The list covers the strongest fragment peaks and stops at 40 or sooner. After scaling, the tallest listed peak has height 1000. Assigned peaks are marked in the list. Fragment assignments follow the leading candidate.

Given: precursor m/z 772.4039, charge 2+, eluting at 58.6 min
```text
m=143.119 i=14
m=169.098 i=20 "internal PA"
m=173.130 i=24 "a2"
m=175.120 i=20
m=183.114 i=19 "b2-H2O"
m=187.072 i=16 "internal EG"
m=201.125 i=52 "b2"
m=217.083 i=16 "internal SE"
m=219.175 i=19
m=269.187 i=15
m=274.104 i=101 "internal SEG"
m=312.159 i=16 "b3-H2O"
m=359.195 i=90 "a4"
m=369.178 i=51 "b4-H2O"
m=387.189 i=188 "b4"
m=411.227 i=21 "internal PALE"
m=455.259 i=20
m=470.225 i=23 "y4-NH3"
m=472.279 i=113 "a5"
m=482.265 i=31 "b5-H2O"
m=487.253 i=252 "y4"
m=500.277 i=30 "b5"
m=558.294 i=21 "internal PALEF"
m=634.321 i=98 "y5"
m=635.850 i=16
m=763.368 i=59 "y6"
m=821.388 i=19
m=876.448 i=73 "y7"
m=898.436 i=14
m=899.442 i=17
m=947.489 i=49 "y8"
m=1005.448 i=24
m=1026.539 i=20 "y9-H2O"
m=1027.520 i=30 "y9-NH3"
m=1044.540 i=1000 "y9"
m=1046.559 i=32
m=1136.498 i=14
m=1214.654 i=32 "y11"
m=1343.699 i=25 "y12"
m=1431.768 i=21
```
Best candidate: ISEGLPALEFPNEK
Confidence in the match: confident, 99%
Modified residues: none
Molecular formula: C70H110N16O23
Mass error: +0.2 ppm
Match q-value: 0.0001
Protein: Complement component C9 (C9, P02748)
Species: Homo sapiens
Residues whose order the peaks leave open: I1-S2, P11-K14

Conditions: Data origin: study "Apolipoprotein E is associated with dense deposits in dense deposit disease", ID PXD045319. Taxon: Homo sapiens. Experimental condition: material: laser-microdissected glomeruli (FFPE kidney biopsy); clinical group: dense deposit disease. The digestion used trypsin.